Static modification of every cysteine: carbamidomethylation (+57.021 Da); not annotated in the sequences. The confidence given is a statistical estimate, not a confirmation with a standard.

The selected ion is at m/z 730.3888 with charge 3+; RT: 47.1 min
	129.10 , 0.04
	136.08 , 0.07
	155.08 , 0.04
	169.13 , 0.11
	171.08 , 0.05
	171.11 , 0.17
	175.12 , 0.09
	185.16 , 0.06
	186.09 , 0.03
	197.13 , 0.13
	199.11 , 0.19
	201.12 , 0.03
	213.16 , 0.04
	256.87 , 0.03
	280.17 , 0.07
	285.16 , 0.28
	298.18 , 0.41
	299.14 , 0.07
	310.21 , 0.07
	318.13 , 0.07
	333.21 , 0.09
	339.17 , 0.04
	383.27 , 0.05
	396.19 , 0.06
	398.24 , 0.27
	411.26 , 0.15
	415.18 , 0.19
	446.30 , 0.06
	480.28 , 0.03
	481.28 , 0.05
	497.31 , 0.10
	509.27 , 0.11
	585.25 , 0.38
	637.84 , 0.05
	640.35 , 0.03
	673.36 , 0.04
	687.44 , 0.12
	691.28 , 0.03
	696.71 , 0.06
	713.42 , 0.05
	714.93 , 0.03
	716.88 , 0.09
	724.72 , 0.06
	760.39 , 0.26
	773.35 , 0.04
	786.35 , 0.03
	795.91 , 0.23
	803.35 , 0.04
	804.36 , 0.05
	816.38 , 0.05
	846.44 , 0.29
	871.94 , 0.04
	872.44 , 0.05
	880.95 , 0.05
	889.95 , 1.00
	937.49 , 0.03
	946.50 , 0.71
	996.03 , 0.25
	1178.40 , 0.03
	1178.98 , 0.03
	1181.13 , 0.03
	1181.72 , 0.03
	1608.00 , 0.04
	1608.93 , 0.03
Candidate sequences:
#1 TPVLSTASSAATRPSASTSAAVR (0.99)
Modified residues: none
Calculated monoisotopic mass: 2188.1448 Da
Error: -0.1 ppm
Cleavages seen: 12 of 22
Protein: M protein repeat protein (A0A0F7SW18)
Residues: 209-231
Protein's organism: Phaffia rhodozyma
Precursor neutral mass: 2188.145 Da
Peak identities: internal-PV-CO = 169.13, a2 = 171.11, y1 = 175.12, internal-VL-CO = 185.16, internal-PV = 197.13, b2 = 199.11, internal-LS = 201.12, internal-VL = 213.16, b3-H2O = 280.17, b3 = 298.18, internal-PVL = 310.21, a4 = 383.27, b4 = 411.26, b5-H2O = 480.28, y13 2+ = 637.84, y14 2+ = 673.36, y22 3+ = 696.71, y15 2+ = 716.88, precursor-NH3 3+ = 724.72, y16 2+ = 760.39, y17 2+ = 795.91, y18 2+ = 846.44, y19-H2O 2+ = 880.95, y19 2+ = 889.95, y20-H2O 2+ = 937.49, y10 = 946.50, y21 2+ = 996.03

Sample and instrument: Sample origin: Phaffia rhodozyma. Sample details: strain: CBS 6938; genotype: wild type; material: cells; time: 12 h culture; extract: K-ε-GG ubiquitin remnant peptide enrichment. Cleavage enzyme: trypsin. Fragment spectra were generated by HCD and measured on Q Exactive HF-X.